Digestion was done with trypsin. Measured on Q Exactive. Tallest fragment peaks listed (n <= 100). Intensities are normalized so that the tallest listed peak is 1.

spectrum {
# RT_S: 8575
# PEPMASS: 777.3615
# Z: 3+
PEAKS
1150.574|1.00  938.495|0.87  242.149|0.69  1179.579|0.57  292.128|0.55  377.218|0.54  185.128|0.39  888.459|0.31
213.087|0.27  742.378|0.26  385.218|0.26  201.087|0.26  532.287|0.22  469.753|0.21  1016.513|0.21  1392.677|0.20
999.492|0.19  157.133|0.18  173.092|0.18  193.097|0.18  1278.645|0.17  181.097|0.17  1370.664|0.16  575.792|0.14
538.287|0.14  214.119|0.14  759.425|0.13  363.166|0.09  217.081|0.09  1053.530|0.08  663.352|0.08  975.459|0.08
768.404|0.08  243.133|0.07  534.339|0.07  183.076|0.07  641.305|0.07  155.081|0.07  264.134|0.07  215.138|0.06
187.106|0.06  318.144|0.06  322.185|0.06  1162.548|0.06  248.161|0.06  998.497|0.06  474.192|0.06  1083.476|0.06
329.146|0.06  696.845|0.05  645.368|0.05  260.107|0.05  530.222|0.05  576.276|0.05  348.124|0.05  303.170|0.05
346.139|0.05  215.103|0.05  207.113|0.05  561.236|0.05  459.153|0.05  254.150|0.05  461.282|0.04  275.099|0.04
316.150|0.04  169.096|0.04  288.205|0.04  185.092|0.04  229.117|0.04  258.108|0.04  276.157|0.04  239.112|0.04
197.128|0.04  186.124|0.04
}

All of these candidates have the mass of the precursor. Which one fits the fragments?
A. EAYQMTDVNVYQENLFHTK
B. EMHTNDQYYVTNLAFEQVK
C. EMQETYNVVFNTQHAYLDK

Which one? A, EAYQMTDVNVYQENLFHTK. Series b and y, matched ions: 12 for A, 0 for B and 1 for C.

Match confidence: 99%
Peaks accounted for: y9 = 1179.58 | y7 = 888.46 | y6-NH3 = 742.38 | y3 = 385.22 | b2 = 201.09 | y4 = 532.29 | y8 = 1016.51 | y11 = 1392.68 | y8-NH3 = 999.49 | a2 = 173.09 | y10 = 1278.65 | y6 = 759.43 | internal AYQ = 363.17 | y16-NH3 2+ = 975.46 | b2-H2O = 183.08 | y9-NH3 = 1162.55 | y2 = 248.16 | y8-H2O = 998.50 | b4-H2O = 474.19 | b18-H2O 2+ = 1083.48 | internal DVN = 329.15 | y11 2+ = 696.85 | y5 = 645.37 | internal MTD = 348.12 | b3-H2O = 346.14 | internal TDV = 316.15
Likely co-fragmented peptide: IAGYPDPVGFYVEK (2+), giving b2 = 185.13 | b3 = 242.15 | y2 = 276.16 | y4 = 538.29 | y8 = 938.50 | y9 = 1053.53 | y10 = 1150.57 | y12 = 1370.66